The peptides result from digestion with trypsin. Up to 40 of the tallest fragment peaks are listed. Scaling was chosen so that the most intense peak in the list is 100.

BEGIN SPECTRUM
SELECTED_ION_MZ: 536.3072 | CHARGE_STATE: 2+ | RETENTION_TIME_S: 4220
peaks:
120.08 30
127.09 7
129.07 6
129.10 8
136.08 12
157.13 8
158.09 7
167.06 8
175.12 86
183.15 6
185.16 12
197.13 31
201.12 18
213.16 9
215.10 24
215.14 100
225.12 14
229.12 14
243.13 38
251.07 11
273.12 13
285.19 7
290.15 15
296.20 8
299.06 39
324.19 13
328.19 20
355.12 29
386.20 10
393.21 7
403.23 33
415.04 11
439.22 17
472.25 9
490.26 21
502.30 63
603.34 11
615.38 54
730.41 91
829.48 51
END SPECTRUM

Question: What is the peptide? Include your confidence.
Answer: ELVDIVLDR (0.99)

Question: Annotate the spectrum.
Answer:
ion	m/z
y1 +R	175.12
y2 +D	290.15
y3 +L	403.23
y4 +V	502.30
y5 +I	615.38
y6 +D	730.41
y7 +V	829.48
b2 +EL	243.13
y1-NH3	158.09
y2-NH3	273.12
y3-NH3	386.20
b2-H2O	225.12
b3-H2O	324.19
b4-H2O	439.22
a2	215.14
int(LV-CO)	185.16
int(DI-CO)	201.12
int(LV)	213.16
int(VD)	215.10
int(DI)	229.12
int(LVD)	328.19

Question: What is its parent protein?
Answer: Tubulin alpha chain (PTSG_03784, F2U5D6, Salpingoeca rosetta), residues 113 to 121 (not unique: other genes encoding it, 1).

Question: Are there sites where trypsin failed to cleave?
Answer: There are none.

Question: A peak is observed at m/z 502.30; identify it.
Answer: What appears at m/z 502.30 is y4, namely the last 4 residues (VLDR), charge 1+.